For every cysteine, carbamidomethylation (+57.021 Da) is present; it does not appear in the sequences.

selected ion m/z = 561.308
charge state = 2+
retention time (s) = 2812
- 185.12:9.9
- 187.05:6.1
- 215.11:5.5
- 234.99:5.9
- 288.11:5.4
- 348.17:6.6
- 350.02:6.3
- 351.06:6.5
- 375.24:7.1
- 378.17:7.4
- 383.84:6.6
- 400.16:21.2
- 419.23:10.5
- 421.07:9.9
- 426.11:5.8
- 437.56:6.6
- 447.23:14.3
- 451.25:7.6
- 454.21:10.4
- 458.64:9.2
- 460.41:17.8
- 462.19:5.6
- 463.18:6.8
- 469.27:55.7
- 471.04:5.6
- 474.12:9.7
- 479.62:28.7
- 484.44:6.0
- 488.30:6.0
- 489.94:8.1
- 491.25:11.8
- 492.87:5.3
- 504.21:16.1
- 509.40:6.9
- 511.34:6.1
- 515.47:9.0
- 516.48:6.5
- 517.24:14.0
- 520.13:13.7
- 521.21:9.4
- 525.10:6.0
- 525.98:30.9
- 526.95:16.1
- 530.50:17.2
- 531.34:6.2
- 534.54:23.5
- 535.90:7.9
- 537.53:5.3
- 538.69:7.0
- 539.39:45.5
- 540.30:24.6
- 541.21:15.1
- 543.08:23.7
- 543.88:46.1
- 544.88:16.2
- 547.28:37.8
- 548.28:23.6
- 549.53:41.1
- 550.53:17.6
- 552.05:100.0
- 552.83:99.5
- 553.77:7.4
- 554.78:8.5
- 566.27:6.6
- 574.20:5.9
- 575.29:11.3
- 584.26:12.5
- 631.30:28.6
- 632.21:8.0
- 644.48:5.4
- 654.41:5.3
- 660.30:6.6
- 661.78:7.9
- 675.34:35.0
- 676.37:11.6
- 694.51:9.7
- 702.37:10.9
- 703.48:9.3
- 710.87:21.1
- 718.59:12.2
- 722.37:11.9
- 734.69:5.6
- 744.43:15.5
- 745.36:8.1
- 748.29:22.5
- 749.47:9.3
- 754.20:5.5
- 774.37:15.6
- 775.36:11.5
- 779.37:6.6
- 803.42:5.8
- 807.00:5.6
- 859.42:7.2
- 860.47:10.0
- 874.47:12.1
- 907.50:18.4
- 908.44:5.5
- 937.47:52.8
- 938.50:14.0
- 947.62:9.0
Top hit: IAYVQFPQR [secure]
Mods: none
Elemental formula: C53H80N14O13
Calculated monoisotopic mass: 1120.6029 Da
Bonds covered: 6 of 8
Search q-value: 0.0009
Measured neutral mass: 1120.601 Da
Stretches of unproven order: I1-A2, P7-Q8
What each peak is: 552.05 = precursor-18(2+) | 469.27 = y7(2+) | 937.47 = y7 | 547.28 = y4 | 675.34 = y5 | 400.16 = y3 | 774.37 = y6 | 447.23 = b4 | 938.50 = y7 13C | 722.37 = b6 | 676.37 = y5 13C | 575.29 = b5 | 185.12 = b2 | 947.62 = b8 | 348.17 = b3

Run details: For digestion, trypsin was used. The spectra were recorded with CID fragmentation. Fragment tolerance: 0.5 m/z.